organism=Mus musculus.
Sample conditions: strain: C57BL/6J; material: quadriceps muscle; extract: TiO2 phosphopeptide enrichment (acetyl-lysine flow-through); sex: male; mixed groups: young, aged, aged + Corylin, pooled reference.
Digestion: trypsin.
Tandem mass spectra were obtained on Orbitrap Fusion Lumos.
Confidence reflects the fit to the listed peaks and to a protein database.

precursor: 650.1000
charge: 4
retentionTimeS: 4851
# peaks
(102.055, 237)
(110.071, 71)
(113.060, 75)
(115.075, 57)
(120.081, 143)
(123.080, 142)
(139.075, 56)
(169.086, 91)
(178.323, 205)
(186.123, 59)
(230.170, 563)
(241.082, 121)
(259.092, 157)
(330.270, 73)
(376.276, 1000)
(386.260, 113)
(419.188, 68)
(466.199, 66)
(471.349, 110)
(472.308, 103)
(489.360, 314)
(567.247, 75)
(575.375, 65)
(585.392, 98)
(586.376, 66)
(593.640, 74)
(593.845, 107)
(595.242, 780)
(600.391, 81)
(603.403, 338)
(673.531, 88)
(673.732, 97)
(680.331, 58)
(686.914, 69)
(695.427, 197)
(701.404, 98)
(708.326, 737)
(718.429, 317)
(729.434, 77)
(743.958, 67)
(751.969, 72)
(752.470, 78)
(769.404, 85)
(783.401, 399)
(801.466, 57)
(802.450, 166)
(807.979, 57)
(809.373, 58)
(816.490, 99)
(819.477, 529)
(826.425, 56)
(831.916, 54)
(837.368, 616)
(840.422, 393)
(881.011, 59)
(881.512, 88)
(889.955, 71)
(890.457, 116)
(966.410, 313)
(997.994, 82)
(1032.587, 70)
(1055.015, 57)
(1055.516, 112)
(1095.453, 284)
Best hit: [TMT6plex]-C[Methylthio]SELEEELK[TMT6plex]NVTN[Deamidated]NLK[TMT6plex]
ID confidence: 0.99
Modifications: a TMT 6/10/11-plex tag on the N-terminus, methylthio (MMTS) blocking on C1, a TMT 6/10/11-plex tag on K9, deamidation on N13 and a TMT 6/10/11-plex tag on K16
Precursor mass error: +0.5 ppm
Share of listed intensity explained: 84%
Annotation: Imm-E at 102.055; tag ion at 230.170; int EE-H2O at 241.082; int EE at 259.092; y1 at 376.276; b2 at 466.199; y2-H2O at 471.349; int K[TMT6plex]N at 472.308; y2 at 489.360; a3 at 567.247; y3-H2O at 585.392; y3-NH3 at 586.376; b3 at 595.242; int ELK[TMT6plex] at 600.391; y3 at 603.403; a4 at 680.331; y8-NH3 2+ at 686.914; y8 2+ at 695.427; y4-NH3 at 701.404; b4 at 708.326; y4 at 718.429; int EELK[TMT6plex] at 729.434; y9 2+ at 751.969; y9 2+ isotope at 752.470; b9 2+ at 783.401; y5-H2O at 801.466; y5-NH3 at 802.450; y10-NH3 2+ at 807.979; a5 at 809.373; y10 2+ at 816.490; y5 at 819.477; b10-NH3 2+ at 831.916; b5 at 837.368; b10 2+ at 840.422; y11 2+ at 881.011; y11 2+ isotope at 881.512; b11 2+ at 889.955; b11 2+ isotope at 890.457; b6 at 966.410; b13 2+ at 997.994; y7 at 1032.587; b14 2+ at 1055.015; b14 2+ isotope at 1055.516; b7 at 1095.453